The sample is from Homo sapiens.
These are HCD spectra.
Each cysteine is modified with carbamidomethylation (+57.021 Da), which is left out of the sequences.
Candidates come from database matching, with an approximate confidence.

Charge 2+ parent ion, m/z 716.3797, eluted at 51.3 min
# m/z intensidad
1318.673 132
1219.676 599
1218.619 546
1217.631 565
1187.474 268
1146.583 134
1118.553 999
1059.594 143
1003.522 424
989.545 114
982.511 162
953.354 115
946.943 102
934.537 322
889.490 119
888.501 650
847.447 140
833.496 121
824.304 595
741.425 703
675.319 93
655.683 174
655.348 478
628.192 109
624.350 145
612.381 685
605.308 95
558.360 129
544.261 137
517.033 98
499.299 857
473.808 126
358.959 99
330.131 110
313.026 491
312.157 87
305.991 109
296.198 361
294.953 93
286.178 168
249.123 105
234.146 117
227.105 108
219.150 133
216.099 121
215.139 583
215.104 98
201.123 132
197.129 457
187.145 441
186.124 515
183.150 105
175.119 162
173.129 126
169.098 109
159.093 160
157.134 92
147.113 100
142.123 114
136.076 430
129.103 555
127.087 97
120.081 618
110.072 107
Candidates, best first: {"LTVDDFEIGRPLG": 0.99}
Molecular formula: C64H102N16O21 | Bond coverage: 9 of 12 | From protein: Aurora kinase C (AURKC, Q9UQB9) | Species: Homo sapiens | Precursor neutral mass: 1430.745 Da
Fragment annotation:
ion	m/z
y10	1118.553
y5	499.299
y7	741.425
y6	612.381
y8	888.501
F immonium	120.081
b2	215.139
y11	1217.631
b2-H2O	197.129
a2	187.145
y9	1003.522
b3-H2O	296.198
y3	286.178
b5	544.261
b10	1146.583
internal TV	201.123
y12	1318.673
internal TV-CO	173.129
internal VDD	330.131
internal VD	215.104